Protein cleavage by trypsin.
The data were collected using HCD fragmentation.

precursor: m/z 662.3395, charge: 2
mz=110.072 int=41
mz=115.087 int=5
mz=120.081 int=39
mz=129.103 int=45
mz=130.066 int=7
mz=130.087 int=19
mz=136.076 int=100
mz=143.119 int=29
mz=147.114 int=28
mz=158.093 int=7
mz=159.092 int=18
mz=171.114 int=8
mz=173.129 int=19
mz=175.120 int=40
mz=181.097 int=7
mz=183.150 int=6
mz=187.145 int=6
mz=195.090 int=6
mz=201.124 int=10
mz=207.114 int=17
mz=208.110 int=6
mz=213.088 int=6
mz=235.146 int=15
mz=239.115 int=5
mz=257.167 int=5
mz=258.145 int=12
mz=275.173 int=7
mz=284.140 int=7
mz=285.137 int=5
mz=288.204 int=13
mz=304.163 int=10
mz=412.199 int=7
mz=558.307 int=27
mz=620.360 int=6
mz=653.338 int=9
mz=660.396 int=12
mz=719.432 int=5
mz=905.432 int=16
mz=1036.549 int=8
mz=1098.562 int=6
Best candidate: QPYSEVFGLQR
Confidence in the match: doubtful, 30%
Could also be: QPYSEVFGIQR (doubtful, 30%); other (tentative, 40%)
Leucine and isoleucine cannot be told apart here.
Fragment matches, taking the likeliest candidate: 120.08 = immonium F | 136.08 = immonium Y | 158.09 = y(1)-17 | 175.12 = y(1) | 208.11 = b(2)-18 | 304.16 = internal VFG | 620.36 = y(5) | 653.34 = parent-18^2 | 719.43 = y(6) | 1098.56 = y(9)